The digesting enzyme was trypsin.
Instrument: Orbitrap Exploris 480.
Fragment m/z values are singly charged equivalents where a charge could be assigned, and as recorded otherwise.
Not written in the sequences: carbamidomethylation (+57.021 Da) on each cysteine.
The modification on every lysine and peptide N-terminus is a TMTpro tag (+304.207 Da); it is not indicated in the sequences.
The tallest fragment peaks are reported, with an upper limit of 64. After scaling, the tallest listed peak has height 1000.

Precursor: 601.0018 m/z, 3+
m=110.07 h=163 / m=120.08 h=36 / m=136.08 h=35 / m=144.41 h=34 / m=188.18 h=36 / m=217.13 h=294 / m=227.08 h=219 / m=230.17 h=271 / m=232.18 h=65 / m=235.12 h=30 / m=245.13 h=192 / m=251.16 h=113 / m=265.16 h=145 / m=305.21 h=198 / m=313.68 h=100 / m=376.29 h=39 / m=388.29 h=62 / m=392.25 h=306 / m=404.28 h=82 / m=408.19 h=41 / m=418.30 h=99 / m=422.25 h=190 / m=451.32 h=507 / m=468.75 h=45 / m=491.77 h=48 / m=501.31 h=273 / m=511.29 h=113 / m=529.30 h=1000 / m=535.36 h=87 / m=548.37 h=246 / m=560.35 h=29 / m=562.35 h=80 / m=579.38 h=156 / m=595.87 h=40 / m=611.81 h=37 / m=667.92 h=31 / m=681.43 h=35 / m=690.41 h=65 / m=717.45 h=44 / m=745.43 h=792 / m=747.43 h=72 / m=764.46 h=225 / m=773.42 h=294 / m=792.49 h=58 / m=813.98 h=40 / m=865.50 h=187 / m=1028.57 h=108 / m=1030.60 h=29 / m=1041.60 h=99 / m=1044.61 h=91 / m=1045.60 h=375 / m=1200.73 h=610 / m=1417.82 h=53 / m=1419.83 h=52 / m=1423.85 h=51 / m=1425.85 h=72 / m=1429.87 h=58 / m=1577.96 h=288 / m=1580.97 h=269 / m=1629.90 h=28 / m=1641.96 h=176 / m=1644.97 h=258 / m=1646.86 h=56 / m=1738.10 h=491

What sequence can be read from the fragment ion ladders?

Precursor (3+) at m/z 601.0018: neutral mass 1799.984 Da.

y series read C-terminus first; origin at water plus a proton (19.018):
y1 451.32: +432.30 = K(+304.21)
y2 579.38: +128.06 = Q
y4 764.46: +185.08 = a gap that fits A + N, or G + Q (order open)
y5 865.50: +101.04 = T
y6 1028.57: +163.07 = Y
MH+ - last y ion: 772.42 = a gap that this step does not resolve

b series, reading in from the N-terminus, initial value a proton (1.007):
b1 392.25: +391.24 = S with the terminal +304.21
b2 529.30: +137.05 = H
b4 773.42: +244.12 = a gap that fits F + P, or L/I + M (order open)

The steps fix SH[gap 244.12]YT[gap 185.08]QK, where a mass stands for residues that they leave open.

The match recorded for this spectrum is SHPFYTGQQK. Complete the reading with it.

The gap of 244.12 is PF, calculated 244.121.
The gap of 185.08 is GQ, calculated 185.080.
The whole peptide comes to 1799.982 Da, against 1799.984 measured.

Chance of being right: 99%
Interpreted peaks:
y1 +K: 451.32
y2 +Q: 579.38
y4 +GQ: 764.46
y5 +T: 865.50
y6 +Y: 1028.57
b1 +S: 392.25
b2 +H: 529.30
b2++: 265.16
b3++ +P: 313.68
b4 +F: 773.42
b5++ +Y: 468.75
b8++ +TGQ: 611.81
y2-NH3: 562.35
y3-NH3: 690.41
y4-NH3: 747.43
b2-H2O: 511.29
a2: 501.31
a4: 745.43
internal PFY: 408.19
imm(H): 110.07
imm(F): 120.08
imm(Y): 136.08
intact tag: 305.21